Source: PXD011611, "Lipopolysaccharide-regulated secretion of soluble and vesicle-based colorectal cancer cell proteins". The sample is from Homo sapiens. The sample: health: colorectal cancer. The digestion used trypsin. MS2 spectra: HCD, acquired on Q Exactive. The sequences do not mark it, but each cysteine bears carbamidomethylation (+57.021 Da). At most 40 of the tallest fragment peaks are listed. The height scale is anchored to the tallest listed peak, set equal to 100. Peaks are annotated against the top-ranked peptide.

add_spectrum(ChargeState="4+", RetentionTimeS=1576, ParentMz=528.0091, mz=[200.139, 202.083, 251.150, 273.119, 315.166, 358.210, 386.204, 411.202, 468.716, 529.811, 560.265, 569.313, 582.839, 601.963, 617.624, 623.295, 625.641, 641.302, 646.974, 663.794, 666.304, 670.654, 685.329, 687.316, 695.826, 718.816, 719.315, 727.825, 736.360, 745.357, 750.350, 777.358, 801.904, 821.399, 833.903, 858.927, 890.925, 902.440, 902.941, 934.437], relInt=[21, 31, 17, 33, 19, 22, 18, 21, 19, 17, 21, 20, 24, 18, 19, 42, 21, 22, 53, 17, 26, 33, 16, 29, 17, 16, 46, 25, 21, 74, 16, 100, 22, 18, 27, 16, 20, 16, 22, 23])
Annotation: internal SN = 202.083 | internal ASN = 273.119 | internal SNI = 315.166 | internal ASNI = 386.204 | y_6^2 = 411.202 | y_7^2 = 468.716 | y_4 = 569.313 | y_15^3 = 623.295 | y_16^3 = 646.974 | y_10^2 = 663.794 | y_17^3 = 670.654 | y_11-CH4SO^2 = 695.826 | y_11-H2O^2 = 718.816 | y_11-NH3^2 = 719.315 | y_11^2 = 727.825 | y_12-CH4SO^2 = 745.357 | y_12^2 = 777.358 | y_13-CH4SO^2 = 801.904 | y_6 = 821.399 | y_13^2 = 833.903 | y_14-CH4SO^2 = 858.927 | y_14^2 = 890.925 | y_15-CH4SO^2 = 902.440 | y_15-CH4SO^2 13C = 902.941 | y_15^2 = 934.437
Matches:
* VAASNIVQM(ox)KDDHDKM(ox)FK (confident, 99%)
Calculated mass: 2108.0031 Da
Mass error: +2.0 ppm
Matched intensity: 71%
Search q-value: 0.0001
Taxon: Homo sapiens
Observed mass: 2108.007 Da
Residues whose order the peaks leave open: M9-D11, H13-D14, K15-K18